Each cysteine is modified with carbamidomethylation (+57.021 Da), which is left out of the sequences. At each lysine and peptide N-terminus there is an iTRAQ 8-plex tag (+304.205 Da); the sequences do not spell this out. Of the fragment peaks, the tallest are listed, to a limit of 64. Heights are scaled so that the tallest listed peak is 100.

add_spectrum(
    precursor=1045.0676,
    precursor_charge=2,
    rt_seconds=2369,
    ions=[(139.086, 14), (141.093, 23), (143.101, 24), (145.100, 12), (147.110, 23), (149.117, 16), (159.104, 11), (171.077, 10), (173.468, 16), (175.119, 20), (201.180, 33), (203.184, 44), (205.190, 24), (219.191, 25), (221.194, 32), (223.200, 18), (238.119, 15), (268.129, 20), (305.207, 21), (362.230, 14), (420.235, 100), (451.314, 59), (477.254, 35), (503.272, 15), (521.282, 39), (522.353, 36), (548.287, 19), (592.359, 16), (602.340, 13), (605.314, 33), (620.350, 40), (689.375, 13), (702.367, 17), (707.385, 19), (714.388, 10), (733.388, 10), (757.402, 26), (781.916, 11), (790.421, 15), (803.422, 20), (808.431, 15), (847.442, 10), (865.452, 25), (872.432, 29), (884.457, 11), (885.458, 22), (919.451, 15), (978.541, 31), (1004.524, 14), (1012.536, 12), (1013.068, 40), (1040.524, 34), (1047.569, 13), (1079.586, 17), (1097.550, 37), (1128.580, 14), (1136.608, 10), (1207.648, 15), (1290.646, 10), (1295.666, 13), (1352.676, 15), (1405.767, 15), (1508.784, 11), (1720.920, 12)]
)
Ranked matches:
1) DTVSTGLTGAVNM[Oxidation]AK - 0.70
2) DTVSTGLTGAM[Oxidation]NVAK - 0.20
Neutral mass: 2088.121 Da
Assignments, assuming the first: 451.31 -> y1 | 522.35 -> y2 | 420.24 -> b1 | 521.28 -> b2 | 620.35 -> b3 | 707.39 -> b4 | 808.43 -> b5 | 865.45 -> b6 | 978.54 -> b7 | 1079.59 -> b8 | 1136.61 -> b9 | 1207.65 -> b10 | 503.27 -> b2-H2O | 602.34 -> b3-H2O | 689.38 -> b4-H2O | 790.42 -> b5-H2O | 847.44 -> b6-H2O | 592.36 -> a3 | 1013.07 -> prec-CH4SO++

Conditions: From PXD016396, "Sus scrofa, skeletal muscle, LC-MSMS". Species: Sus scrofa domesticus. Experimental condition: run type: fraction series; strain: Duroc x Landrace x Large White crossbred; material: longissimus dorsi skeletal muscle; multiplexed diets: control (1.31% lysine), lysine deficiency (0.83% lysine), lysine rescue, pooled reference; fraction: 14. The digestion used trypsin. These are HCD spectra acquired on Orbitrap Fusion.